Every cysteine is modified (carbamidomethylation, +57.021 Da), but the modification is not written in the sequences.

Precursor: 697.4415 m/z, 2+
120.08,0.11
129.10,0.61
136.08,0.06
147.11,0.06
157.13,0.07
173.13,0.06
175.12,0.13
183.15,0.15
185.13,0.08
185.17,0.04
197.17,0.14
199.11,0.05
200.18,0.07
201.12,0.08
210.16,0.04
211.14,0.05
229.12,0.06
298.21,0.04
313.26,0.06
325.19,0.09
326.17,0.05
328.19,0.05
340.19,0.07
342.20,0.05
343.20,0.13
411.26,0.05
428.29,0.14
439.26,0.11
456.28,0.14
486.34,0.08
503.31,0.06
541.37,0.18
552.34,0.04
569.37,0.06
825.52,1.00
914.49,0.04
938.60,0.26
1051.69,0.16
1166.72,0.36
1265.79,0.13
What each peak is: y1 +R = 175.12, y4 +VIV = 486.34, y7 +PLE = 825.52, y8 +I = 938.60, y9 +I = 1051.69, y10 +D = 1166.72, y11 +V = 1265.79, b3 +KVD = 343.20, b4 +I = 456.28, b5 +I = 569.37, b2-H2O = 210.16, b2-NH3 = 211.14, b3-H2O = 325.19, b3-NH3 = 326.17, b4-NH3 = 439.26, b5-NH3 = 552.34, a2 = 200.18, a4 = 428.29, a5 = 541.37, int. DI-CO = 201.12, int. DI = 229.12, int. VDI = 328.19, int. PLE = 340.19, int. DII = 342.20
Assignment: KVDIIPLEVIVR (confidence 99%)
Modifications: none | Formula: C65H116N16O17 | Mass error: -1.4 ppm | Matched intensity: 68% | Neutral mass: 1392.868 Da | Residues whose order the peaks leave open: P6-E8, V9-V11

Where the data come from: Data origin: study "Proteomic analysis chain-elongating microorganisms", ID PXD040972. Proteins were digested with trypsin. Precursors were fragmented using HCD; instrument: Q Exactive.